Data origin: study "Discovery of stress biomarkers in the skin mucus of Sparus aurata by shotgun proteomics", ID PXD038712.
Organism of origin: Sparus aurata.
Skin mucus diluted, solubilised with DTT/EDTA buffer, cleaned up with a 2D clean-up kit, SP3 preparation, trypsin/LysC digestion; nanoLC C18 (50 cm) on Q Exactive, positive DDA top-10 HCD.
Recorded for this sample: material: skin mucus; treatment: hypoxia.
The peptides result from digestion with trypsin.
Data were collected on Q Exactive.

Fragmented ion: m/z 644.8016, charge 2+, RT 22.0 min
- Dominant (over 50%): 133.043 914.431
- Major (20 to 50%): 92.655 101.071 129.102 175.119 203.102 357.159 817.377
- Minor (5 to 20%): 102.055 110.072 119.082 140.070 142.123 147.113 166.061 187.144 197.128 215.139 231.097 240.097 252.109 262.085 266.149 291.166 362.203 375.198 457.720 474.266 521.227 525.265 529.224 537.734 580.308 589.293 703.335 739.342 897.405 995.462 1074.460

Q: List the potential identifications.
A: ITC[+57.0215]PNNDVAER
Probability correct: 99%

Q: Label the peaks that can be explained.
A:
102.055: Imm-E
133.043: Imm-C(cam)
175.119: y1
187.144: a2
197.128: b2-H2O
215.139: b2
262.085: int TC[+57.0215]
357.159: b3-H2O
375.198: y3
457.720: y8++
474.266: y4
529.224: y9-NH3++
537.734: y9++
589.293: y5
703.335: y6
817.377: y7
897.405: y8-NH3
914.431: y8
1074.460: y9